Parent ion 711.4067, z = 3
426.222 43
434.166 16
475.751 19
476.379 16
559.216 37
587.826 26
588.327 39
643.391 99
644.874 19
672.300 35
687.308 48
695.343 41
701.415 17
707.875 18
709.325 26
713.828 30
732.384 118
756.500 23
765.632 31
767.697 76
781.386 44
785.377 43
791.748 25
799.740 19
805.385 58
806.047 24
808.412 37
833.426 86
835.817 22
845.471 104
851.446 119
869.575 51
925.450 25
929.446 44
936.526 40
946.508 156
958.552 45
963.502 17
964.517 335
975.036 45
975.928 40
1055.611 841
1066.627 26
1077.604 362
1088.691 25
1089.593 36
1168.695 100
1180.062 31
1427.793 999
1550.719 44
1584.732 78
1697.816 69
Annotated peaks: 426.222 is b9²⁺, 587.826 is b12²⁺, 732.384 is y7, 833.426 is b9-H2O, 845.471 is y8, 851.446 is b9, 936.526 is a10, 946.508 is b10-H2O, 958.552 is y9, 964.517 is b10, 1055.611 is y10, 1077.604 is b11, 1168.695 is y11
Putative peptide: (+57.02)-VIGGHAGTTILPLLSQLEGAK
Confidence: long shot
Alternative assignments: VIGGH(+57.02)AGTTILPLLSQLEGAK - long shot
Same sequence; the site is what is uncertain.

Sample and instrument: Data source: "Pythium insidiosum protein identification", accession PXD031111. Sampled organism(s): Pythium sp. PV So7. Cell-free culture filtrate from Sabouraud dextrose broth cultures (7 days), concentrated, separated by SDS-PAGE, gel lanes cut and in-gel trypsin digested; nano-LC C18 (45 min gradient), micrOTOF-Q II data-dependent MS/MS; Mascot search against the Pi-S genome. The sample: strain: Pi-S; material: cell-free culture filtrate; medium: Sabouraud dextrose broth; time: 7 days; treatment: 37 °C (body temperature). Enzyme: trypsin. Acquired on Bruker Daltonics micrOTOF series.